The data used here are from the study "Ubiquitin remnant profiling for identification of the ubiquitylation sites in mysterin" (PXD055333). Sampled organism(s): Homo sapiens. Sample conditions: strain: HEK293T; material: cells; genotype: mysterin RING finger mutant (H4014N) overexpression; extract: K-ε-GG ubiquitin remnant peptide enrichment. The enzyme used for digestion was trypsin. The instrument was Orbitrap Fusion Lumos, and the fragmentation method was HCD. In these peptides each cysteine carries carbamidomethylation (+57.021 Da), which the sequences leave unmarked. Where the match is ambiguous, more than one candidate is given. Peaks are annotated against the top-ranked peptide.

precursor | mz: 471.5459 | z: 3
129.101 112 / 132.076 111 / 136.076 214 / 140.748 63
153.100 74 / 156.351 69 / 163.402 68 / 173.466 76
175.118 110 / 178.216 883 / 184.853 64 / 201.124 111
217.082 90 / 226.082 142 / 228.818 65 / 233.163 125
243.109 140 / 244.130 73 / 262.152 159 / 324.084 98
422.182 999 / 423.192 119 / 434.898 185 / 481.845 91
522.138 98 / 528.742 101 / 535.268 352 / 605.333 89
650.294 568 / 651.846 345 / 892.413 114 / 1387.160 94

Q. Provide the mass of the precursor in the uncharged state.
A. The value is 1411.616 Da, the product of (m/z − 1.00728) and 3.

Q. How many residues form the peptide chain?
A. Residues: 10.

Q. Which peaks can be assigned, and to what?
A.
136.076 → imm Y
175.118 → y1
226.082 → b2-NH3
243.109 → b2
262.152 → y2
422.182 → y3
535.268 → y4
650.294 → y5

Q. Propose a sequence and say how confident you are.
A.
1. NQDYK(gg)DICSR: 0.99

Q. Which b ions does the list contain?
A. b2.